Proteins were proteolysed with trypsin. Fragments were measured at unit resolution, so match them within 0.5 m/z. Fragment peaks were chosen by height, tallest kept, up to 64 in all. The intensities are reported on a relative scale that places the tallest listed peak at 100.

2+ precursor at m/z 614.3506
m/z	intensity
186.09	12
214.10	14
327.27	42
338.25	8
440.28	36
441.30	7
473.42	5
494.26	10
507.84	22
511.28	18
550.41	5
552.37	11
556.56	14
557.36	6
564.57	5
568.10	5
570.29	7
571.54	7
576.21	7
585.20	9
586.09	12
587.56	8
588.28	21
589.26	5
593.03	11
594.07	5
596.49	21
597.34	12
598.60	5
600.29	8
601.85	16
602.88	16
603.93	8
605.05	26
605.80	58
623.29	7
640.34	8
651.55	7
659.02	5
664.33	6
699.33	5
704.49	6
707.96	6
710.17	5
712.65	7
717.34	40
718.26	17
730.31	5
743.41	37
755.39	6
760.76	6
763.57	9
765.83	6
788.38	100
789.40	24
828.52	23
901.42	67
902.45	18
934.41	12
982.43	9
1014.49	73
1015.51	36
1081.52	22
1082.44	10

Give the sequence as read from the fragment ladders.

Precursor: m/z 614.3506; charge: 2+; neutral mass: 1226.687 Da.

The y series is read from the C-terminus and starts from water plus a proton (19.018):
y? 473.42: +454.40 = residues left unassigned
y? 588.28: +114.86 = D
y? 717.34: +129.06 = E
y? 788.38: +71.04 = A
y? 901.42: +113.04 = L/I
y? 1014.49: +113.07 = L/I
From the final y ion to the whole peptide (MH+): 213.20 = possibly G + R, or N + V (order not shown)

b series, reading in from the N-terminus, initial value a proton (1.007):
b2 214.10: +213.09 = possibly G + R, or N + V (order not shown)
b3 327.27: +113.17 = L/I
b4 440.28: +113.01 = L/I
b5 511.28: +71.00 = A
b6 640.34: +129.06 = E
b7 755.39: +115.05 = D
b9 982.43: +227.04 = possibly A + R, or K/Q + V, or L/I + N (order not shown)
b10 1081.52: +99.09 = V
Going from the last b ion to the whole peptide (MH+ minus water): 128.16 = K/Q

Result: {213.09}LLAED{227.04}V(K/Q), incomplete where a mass is shown. L stands for leucine or isoleucine, which have the same mass.

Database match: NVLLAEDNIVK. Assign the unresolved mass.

213.09: NV, 213.111 by calculation
227.04: NI, 227.127 by calculation
Whole peptide: calculated 1226.687 Da, measured 1226.687.

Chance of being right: 0.99
Ion assignments: 788.38 -> y7, 1014.49 -> y9, 901.42 -> y8, 605.80 -> precursor-H2O++, 327.27 -> b3, 717.34 -> y6, 440.28 -> b4, 1015.51 -> y9 isotope, 789.40 -> y7 isotope, 507.84 -> y9++, 1081.52 -> b10, 588.28 -> y5, 511.28 -> b5, 902.45 -> y8 isotope, 718.26 -> y6 isotope, 214.10 -> b2, 186.09 -> a2, 1082.44 -> b10 isotope, 494.26 -> b5-NH3, 982.43 -> b9, 640.34 -> b6, 623.29 -> b6-NH3, 441.30 -> b4 isotope, 570.29 -> y5-H2O, 755.39 -> b7, 473.42 -> y4, 699.33 -> y6-H2O, 589.26 -> y5 isotope